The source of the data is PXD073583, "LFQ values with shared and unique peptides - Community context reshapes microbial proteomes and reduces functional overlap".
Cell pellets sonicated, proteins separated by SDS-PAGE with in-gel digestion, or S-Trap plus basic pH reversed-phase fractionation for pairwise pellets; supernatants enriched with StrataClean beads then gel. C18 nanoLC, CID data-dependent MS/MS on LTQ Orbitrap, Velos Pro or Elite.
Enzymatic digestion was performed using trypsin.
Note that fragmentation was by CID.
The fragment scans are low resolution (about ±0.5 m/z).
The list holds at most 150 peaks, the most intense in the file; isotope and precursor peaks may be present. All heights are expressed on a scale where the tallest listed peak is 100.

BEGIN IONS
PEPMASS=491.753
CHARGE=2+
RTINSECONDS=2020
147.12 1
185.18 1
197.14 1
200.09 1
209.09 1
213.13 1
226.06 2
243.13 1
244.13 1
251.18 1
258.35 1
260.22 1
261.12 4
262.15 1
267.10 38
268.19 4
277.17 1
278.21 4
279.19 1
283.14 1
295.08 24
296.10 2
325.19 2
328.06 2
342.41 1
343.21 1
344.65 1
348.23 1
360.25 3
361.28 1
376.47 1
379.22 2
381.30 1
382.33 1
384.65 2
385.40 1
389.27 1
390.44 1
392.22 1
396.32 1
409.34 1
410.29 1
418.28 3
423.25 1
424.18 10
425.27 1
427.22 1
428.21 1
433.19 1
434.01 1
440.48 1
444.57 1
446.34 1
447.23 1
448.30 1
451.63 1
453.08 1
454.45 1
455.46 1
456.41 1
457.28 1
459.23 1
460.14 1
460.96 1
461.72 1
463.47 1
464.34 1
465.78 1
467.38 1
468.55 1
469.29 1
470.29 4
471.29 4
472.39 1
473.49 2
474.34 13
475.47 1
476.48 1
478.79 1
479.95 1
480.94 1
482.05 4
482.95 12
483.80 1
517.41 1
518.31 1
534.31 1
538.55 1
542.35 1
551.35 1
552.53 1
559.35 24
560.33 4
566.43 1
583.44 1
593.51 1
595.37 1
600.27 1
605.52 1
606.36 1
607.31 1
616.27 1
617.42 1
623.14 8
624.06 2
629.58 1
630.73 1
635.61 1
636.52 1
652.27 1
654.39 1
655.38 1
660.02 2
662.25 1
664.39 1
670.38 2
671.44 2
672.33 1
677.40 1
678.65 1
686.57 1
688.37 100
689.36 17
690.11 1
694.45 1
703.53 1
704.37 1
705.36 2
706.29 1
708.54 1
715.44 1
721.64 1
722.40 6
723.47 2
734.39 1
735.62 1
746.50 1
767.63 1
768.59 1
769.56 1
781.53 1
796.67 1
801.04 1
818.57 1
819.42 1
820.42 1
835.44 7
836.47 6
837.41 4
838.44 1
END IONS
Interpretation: FFEAQVNK
Certainty: 99%
Competing matches: none in contention
Modified residues: none | Calculated mass: 981.4920 Da | Share of listed intensity explained: 67% | Bond coverage: 5 of 7 | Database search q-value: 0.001 | Protein: ABC-type multidrug transport system, ATPase and permease component (SAMN02745229_02906, A0A1M6A7J6) | Residues: 209-216 | Organism: Butyrivibrio fibrisolvens | Measured neutral mass: 981.491 Da
Fragment assignments: 261.12 [y2], 267.10 [a2], 295.08 [b2], 360.25 [y3], 361.28 [y3 isotope], 418.28 [y7++], 424.18 [b3], 425.27 [b3 isotope], 470.29 [y4-H2O], 471.29 [y4-NH3], 472.39 [y4-NH3 isotope], 482.95 [precursor-H2O++], 559.35 [y5], 560.33 [y5 isotope], 688.37 [y6], 689.36 [y6 isotope], 722.40 [b6], 723.47 [b6 isotope], 835.44 [y7]